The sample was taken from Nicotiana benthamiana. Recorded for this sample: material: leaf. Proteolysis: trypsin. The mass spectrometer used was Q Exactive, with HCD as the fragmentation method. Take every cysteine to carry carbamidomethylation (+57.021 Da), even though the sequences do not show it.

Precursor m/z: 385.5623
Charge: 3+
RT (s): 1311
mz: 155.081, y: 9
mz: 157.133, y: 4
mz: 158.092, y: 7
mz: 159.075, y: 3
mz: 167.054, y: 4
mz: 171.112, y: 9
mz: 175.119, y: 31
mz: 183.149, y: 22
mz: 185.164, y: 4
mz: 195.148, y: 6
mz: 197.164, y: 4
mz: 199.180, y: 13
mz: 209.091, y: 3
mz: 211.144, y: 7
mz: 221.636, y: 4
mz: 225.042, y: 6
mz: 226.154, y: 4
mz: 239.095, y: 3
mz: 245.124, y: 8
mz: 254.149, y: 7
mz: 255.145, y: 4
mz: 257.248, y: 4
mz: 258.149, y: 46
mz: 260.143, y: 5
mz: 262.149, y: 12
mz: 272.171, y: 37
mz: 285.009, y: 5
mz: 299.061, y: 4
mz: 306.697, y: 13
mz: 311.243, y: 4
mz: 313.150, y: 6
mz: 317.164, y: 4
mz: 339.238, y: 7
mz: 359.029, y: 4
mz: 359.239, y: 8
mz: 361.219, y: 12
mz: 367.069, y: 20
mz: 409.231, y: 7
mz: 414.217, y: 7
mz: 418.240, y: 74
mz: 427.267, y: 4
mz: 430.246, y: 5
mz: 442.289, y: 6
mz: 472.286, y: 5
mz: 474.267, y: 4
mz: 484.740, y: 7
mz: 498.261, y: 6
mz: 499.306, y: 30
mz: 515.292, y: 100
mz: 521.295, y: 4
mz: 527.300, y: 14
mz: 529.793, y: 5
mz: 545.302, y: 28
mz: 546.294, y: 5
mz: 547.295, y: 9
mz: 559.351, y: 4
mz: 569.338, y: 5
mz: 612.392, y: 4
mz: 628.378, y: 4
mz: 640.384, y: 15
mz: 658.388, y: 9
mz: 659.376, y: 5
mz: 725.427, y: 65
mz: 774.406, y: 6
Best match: LGMKPIPGVSR - 0.99
Calculated monoisotopic mass: 1153.6641 Da
Precursor error: +0.8 ppm
Intensity explained: 66%
Observed mass: 1153.665 Da
Matched peaks:
175.119	y1
262.149	y2
361.219	y3
418.240	y4
515.292	y5
258.149	y5^2
628.378	y6
725.427	y7
427.267	y8^2
521.295	y10^2
171.112	b2
430.246	b4
527.300	b5
640.384	b6
158.092	y1-NH3
245.124	y2-NH3
498.261	y5-NH3
255.145	b5-H2O^2
499.306	a5
612.392	a6
155.081	int PG
183.149	int PI-CO
211.144	int PI
226.154	int KP
254.149	int PGV
260.143	int MK
317.164	int GMK
339.238	int KPI
414.217	int GMKP